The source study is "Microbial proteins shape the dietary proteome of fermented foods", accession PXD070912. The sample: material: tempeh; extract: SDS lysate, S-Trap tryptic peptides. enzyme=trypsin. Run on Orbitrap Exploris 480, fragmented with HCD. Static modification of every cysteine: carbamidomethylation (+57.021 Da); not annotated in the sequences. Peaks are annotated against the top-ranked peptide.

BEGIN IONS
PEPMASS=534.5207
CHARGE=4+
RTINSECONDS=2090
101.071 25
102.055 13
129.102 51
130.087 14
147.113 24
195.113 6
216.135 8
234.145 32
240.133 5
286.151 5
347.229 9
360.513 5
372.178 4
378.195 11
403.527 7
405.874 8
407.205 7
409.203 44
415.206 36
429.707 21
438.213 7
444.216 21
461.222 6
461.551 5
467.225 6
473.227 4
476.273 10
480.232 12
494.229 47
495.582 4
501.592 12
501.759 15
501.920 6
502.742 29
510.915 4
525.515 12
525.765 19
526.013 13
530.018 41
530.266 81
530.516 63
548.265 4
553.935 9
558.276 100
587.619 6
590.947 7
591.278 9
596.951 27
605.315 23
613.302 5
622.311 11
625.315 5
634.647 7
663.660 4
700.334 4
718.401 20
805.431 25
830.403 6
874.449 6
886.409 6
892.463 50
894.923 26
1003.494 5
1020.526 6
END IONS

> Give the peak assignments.
b9(2+): 558.276
prec-17(4+): 530.266
prec-17(4+) M+1: 530.516
y1-18: 129.102
y8: 892.463
b8(2+): 494.229
prec-18(4+): 530.018
b10(3+): 415.206
y2: 234.145
b15(3+): 596.951
b15(2+): 894.923
y7: 805.431
imm. Q: 101.071
y1: 147.113
y5: 605.315
b11(3+): 444.216
b7(2+): 429.707
y6: 718.401
y9-18(2+): 501.759
y1-17: 130.087
imm. E: 102.055
b10(2+): 622.311
y4: 476.273
y3: 347.229
b14(3+): 553.935
y2-18: 216.135
b16(3+): 634.647
b14(2+): 830.403
y9: 1020.526
y8-18: 874.449
b15-17(2+): 886.409
b10-18(2+): 613.302
y9-17: 1003.494
b4(2+): 286.151
b12(3+): 473.227
b12-18(2+): 700.334
b17(3+): 663.660
internal LEE: 372.178

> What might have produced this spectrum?
RREETGEEKQSSLEEISK 0.99

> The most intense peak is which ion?
The peak at m/z 558.276 is b9(2+): the first 9 residues (RREETGEEK), charge 2+.